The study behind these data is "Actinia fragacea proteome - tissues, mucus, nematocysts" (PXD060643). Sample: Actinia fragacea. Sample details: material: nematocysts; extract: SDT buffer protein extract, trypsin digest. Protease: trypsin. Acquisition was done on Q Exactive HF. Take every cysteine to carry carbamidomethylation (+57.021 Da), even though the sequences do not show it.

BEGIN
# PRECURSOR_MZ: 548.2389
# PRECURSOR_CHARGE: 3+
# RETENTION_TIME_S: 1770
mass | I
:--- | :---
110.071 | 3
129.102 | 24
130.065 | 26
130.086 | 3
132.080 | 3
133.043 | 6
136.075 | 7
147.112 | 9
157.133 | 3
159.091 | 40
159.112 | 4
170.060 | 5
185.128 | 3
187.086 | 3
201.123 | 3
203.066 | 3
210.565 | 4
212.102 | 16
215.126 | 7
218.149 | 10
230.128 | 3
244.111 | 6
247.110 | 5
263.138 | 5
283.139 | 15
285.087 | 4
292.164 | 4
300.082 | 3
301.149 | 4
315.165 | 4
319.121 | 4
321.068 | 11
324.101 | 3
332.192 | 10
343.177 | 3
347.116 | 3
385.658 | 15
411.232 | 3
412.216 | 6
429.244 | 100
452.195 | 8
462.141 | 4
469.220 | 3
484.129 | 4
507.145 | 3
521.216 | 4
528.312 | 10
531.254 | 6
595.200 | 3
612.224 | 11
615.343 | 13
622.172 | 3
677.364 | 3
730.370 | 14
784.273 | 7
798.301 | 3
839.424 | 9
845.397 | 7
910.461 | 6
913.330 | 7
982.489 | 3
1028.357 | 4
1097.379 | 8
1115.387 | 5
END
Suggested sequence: KYCCWDDSVPNAK
Confidence: 99%
Modifications: only the fixed ones | Elemental formula: C70H103N19O23S2 | Theoretical neutral mass: 1641.6916 Da | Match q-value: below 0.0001 | Residues whose order the peaks leave open: K1-Y2
Fragment assignments: y1 (147.112) | y2 (218.149) | y3 (332.192) | y4 (429.244) | y4++ (215.126) | y5 (528.312) | y6 (615.343) | y7 (730.370) | y8 (845.397) | b2 (292.164) | b3 (452.195) | b4 (612.224) | b5 (798.301) | b6 (913.330) | b7 (1028.357) | b8 (1115.387) | y1-H2O (129.102) | y1-NH3 (130.086) | y2-NH3 (201.123) | y3-NH3 (315.165) | y4-H2O (411.232) | y4-NH3 (412.216) | b4-NH3 (595.200) | b8-H2O (1097.379) | DS internal (203.066) | PN internal (212.102) | PNA internal (283.139) | CW-CO internal (319.121) | CC internal (321.068) | YC internal (324.101) | CW internal (347.116) | CWD internal (462.141) | YCC internal (484.129) | CCW internal (507.145) | CCWD internal (622.172) | imm. C(cam) (133.043) | imm. Y (136.075) | imm. W (159.091)